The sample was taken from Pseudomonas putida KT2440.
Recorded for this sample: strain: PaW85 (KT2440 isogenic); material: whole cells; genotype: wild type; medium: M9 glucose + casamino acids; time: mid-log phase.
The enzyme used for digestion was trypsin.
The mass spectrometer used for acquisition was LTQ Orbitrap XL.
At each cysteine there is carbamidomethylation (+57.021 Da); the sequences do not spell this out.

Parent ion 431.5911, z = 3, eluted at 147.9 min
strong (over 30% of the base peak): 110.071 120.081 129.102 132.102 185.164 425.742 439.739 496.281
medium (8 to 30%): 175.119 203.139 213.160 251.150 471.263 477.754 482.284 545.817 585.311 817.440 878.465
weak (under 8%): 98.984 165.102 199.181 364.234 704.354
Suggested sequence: VLKLDDGHLVAI [0.90]
Monoisotopic mass: 1291.7500 Da
Cleavages seen: 5 of 11
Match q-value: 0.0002
Organism: Pseudomonas putida
Residues the ladder does not order: V1-L2, K3-H8
Peaks accounted for: imm. H (110.071); y1 (132.102); a2 (185.164); y2 (203.139); b2 (213.160); internal HL (251.150); b8^2 (439.739); b9^2 (496.281); b10^2 (545.817); b8 (878.465)